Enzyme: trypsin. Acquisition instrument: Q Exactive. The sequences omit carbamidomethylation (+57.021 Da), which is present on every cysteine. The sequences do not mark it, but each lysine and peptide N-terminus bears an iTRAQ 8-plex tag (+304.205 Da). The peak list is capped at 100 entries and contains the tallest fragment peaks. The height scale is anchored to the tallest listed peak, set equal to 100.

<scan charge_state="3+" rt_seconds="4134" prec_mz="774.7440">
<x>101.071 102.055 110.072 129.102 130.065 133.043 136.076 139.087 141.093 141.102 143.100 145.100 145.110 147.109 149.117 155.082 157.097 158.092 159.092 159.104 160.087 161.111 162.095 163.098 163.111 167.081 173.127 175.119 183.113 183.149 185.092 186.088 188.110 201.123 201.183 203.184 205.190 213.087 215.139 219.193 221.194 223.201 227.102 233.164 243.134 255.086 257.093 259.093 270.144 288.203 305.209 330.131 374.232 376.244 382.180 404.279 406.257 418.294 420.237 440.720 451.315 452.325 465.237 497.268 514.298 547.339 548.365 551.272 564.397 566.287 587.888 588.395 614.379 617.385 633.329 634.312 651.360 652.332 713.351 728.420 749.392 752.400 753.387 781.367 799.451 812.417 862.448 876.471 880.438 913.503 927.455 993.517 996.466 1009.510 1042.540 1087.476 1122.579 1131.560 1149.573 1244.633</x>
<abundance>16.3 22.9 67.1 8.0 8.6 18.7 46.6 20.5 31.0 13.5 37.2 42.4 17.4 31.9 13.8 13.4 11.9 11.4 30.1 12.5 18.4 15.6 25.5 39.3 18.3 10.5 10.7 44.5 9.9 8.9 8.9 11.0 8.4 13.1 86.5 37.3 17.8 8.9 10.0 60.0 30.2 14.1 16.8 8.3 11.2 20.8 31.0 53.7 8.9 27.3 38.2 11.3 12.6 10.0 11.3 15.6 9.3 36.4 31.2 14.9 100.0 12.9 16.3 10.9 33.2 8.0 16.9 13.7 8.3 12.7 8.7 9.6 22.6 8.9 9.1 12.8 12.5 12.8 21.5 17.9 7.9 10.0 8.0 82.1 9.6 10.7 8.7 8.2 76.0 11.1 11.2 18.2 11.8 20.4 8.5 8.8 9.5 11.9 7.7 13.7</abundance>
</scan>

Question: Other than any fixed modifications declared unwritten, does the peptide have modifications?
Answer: Negative.

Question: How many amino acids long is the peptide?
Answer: The peptide is 15 residues long.

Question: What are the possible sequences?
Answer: DMTEVISSLENANYK (prob. 99%)

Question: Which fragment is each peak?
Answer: immonium E 102.055; immonium Y 136.076; intact tag 305.209; b(1) 420.237; y(1) 451.315; b(2) 551.272; y(2) 614.379; b(3)-H2O 634.312; b(3) 652.332; y(3) 728.420; b(4) 781.367; y(4) 799.451; b(5) 880.438; y(5) 913.503; b(6) 993.517; y(6) 1042.540; b(8)-H2O 1149.573

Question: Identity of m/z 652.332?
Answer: The peak at m/z 652.332 is b(3): the first 3 residues (DMT), charge 1+.

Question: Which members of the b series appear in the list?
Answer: b1, b2, b3, b4, b5 and b6.